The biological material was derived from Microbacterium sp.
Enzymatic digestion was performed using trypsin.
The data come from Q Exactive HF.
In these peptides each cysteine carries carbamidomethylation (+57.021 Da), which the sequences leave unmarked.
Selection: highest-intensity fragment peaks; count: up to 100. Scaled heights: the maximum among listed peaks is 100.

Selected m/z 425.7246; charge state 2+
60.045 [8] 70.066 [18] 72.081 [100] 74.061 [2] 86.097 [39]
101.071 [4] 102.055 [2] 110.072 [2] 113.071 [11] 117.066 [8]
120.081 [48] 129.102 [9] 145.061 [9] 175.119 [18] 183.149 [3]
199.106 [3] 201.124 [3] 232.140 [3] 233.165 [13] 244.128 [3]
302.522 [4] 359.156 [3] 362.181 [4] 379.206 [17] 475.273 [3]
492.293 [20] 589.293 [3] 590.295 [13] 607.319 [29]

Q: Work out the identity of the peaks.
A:
y1 175.119
y2 232.140
y3 379.206
y4 492.293
y5 607.319
b2 145.061
b3 244.128
b4 359.156
y3-NH3 362.181
y5-NH3 590.295
a1 60.045
a2 117.066
Imm-V 72.081
Imm-L/I 86.097
Imm-F 120.081

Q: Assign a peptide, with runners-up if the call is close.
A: SGVDIFGR, very strong, 99%

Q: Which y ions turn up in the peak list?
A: y1, y2, y3, y4 and y5.

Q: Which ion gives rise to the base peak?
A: For m/z 72.081, the assignment is Imm-V: the immonium ion of valine.

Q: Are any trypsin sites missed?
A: No, none.

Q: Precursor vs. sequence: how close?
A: Calc. m/z 425.7245, error +0.2 ppm.